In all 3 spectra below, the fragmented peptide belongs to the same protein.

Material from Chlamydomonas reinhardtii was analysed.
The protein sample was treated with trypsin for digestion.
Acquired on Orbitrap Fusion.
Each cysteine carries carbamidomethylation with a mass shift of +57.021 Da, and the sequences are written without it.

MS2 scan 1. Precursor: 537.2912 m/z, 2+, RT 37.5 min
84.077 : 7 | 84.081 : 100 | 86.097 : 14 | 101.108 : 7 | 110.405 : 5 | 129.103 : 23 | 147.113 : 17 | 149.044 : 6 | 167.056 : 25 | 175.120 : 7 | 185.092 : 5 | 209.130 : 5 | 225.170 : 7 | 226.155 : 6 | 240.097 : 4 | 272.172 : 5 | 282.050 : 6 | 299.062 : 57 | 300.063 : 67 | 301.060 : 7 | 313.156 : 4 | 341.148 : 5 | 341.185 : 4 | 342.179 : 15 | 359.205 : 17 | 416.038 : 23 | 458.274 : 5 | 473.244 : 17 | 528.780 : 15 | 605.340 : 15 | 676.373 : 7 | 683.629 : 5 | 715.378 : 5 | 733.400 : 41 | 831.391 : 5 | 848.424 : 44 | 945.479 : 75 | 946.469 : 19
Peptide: KPDGAFVPSR
Estimated confidence: 99%
Ions assigned: 84.081 (Imm-K-NH3), 945.479 (y9+), 848.424 (y8+), 733.400 (y7+), 473.244 (y9++), 359.205 (y3+), 342.179 (y3-NH3+), 605.340 (y5+), 528.780 (precursor-NH3++), 175.120 (y1+), 676.373 (y6+), 101.108 (a1+), 226.155 (b2+), 715.378 (b7+), 831.391 (y8-NH3+), 458.274 (y4+), 341.148 (int(PDGA)), 209.130 (b2-NH3+), 185.092 (int(PS)), 341.185 (b3+)

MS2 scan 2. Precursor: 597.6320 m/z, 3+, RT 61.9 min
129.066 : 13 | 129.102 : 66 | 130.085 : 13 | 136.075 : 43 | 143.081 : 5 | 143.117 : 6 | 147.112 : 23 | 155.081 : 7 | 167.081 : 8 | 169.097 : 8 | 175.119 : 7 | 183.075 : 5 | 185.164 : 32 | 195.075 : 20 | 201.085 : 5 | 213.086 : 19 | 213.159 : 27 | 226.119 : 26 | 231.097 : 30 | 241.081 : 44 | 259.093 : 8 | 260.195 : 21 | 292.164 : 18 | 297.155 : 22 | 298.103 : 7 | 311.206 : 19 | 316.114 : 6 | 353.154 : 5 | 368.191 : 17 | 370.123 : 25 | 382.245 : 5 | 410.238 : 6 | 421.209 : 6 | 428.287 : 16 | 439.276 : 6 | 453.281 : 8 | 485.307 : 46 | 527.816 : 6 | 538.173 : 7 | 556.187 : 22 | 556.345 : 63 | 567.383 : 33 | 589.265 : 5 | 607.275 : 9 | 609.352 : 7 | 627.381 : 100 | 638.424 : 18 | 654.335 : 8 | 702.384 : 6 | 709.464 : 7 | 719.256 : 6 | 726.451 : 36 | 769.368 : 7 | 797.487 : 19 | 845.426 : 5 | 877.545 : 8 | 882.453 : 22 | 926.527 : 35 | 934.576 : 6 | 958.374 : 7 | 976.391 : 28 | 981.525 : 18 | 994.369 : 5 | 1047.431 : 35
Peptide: EEEADYKEAVAAGPAIK
Estimated confidence: 99%
Ions assigned: 627.381 (y7+), 129.102 (y1-H2O+), 556.345 (y6+), 485.307 (y5+), 241.081 (b2-H2O+), 136.075 (Imm-Y), 726.451 (y8+), 926.527 (y10+), 1047.431 (b9-H2O+), 231.097 (a2+), 976.391 (b8-H2O+), 226.119 (int(AGP)), 370.123 (b3-H2O+), 147.112 (y1+), 556.187 (b5-H2O+), 297.155 (int(AAGP)), 260.195 (y2+), 797.487 (y9+), 292.164 (int(YK)), 428.287 (y4+), 129.066 (int(AG)), 130.085 (y1-NH3+), 259.093 (b2+), 169.097 (int(PA)), 155.081 (int(GP)), 609.352 (y12++), 298.103 (int(EAD-H2O)), 421.209 (int(YKE)), 702.384 (y14++), 719.256 (b6-H2O+), 316.114 (int(EAD)), 527.816 (y11++), 143.081 (int(AA)), 183.075 (int(EA-H2O)), 201.085 (int(EA))

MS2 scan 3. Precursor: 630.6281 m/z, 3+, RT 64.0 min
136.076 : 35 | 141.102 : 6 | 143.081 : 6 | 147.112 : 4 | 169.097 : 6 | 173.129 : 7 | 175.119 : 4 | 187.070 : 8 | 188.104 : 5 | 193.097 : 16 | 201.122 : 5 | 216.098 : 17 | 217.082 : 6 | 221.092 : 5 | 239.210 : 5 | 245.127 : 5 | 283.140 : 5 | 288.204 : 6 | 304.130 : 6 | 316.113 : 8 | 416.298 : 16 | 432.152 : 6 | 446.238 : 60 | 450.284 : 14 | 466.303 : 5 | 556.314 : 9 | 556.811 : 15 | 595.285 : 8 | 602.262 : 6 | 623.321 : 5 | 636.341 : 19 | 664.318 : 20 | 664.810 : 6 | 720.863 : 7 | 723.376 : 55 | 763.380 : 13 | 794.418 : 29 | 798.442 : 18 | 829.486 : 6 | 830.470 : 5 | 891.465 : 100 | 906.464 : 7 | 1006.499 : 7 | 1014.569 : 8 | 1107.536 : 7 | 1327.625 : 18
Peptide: NTM[Oxidation]SLGYTDPASGEFRK
Estimated confidence: 99%
Ions assigned: 891.465 (y8+), 446.238 (y8++), 723.376 (y6+), 136.076 (Imm-Y), 794.418 (y7+), 664.318 (y12++), 636.341 (y5+), 1327.625 (y12+), 216.098 (b2+), 193.097 (int(GY-CO)), 450.284 (y3+), 187.070 (int(GE)), 1107.536 (y10+), 1006.499 (y9+), 720.863 (y13++), 173.129 (int(SL-CO)), 169.097 (int(PA)), 141.102 (int(PA-CO)), 432.152 (b4-H2O+), 217.082 (int(TD)), 602.262 (b6-H2O+), 188.104 (a2+), 201.122 (int(SL)), 221.092 (int(GY)), 147.112 (y1+)

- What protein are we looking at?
  Peptidase M3A/M3B catalytic domain-containing protein (CHLRE_01g023350v5, A0A2K3E673).

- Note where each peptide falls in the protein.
  NTMSLGYTDPASGEFRK (160-176), KPDGAFVPSR (350-359), EEEADYKEAVAAGPAIK (601-617).

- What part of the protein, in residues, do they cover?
  44 out of 669 residues (7%).